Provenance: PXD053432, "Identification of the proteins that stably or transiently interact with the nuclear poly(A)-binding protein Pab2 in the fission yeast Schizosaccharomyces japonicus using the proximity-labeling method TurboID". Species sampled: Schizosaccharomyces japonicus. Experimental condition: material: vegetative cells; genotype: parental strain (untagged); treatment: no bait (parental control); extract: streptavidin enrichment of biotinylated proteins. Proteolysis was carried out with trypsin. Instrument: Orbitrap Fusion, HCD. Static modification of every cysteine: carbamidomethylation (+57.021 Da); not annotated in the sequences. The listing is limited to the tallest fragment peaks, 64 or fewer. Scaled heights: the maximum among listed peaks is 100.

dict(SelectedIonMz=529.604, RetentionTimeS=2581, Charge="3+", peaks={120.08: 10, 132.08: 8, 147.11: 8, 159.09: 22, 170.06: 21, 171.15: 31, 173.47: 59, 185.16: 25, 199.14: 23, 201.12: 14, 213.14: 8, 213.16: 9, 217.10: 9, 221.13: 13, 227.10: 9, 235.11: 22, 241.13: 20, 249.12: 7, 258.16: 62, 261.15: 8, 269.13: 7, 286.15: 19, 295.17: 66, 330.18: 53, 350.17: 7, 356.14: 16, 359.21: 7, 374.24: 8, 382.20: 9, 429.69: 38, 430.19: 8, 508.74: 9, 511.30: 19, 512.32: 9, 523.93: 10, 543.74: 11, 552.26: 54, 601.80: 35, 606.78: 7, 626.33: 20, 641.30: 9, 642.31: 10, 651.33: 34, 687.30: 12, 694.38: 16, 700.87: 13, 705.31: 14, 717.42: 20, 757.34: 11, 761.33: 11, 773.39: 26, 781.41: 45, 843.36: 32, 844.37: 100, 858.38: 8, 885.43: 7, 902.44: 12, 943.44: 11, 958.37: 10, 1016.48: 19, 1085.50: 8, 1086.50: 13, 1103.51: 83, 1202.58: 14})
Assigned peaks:
- 147.11: y1 +K
- 261.15: y2 +N
- 374.24: y3 +L
- 511.30: y4 +H
- 626.33: y5 +D
- 773.39: y6 +F
- 902.44: y7 +E
- 1016.48: y8 +N
- 508.74: y8^2
- 1103.51: y9 +S
- 552.26: y9^2
- 1202.58: y10 +V
- 601.80: y10^2
- 651.33: y11^2 +V
- 700.87: y12^2 +V
- 286.15: b2 +WV
- 1085.50: y9-H2O
- 1086.50: y9-NH3
- 543.74: y9-NH3^2
- 258.16: a2
- 523.93: precursor-NH3^3
- 120.08: immonium F
- 159.09: immonium W
Call: WVVVSNEFDHLNK
Assignment confidence: near certain
Also possible: n/a
Bond coverage: 12 of 12
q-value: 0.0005
Protein: Eukaryotic translation initiation factor 3 subunit C (tif303, B6K8A3)
Position in protein: 184-196
Taxon: Schizosaccharomyces japonicus
Neutral mass: 1585.790 Da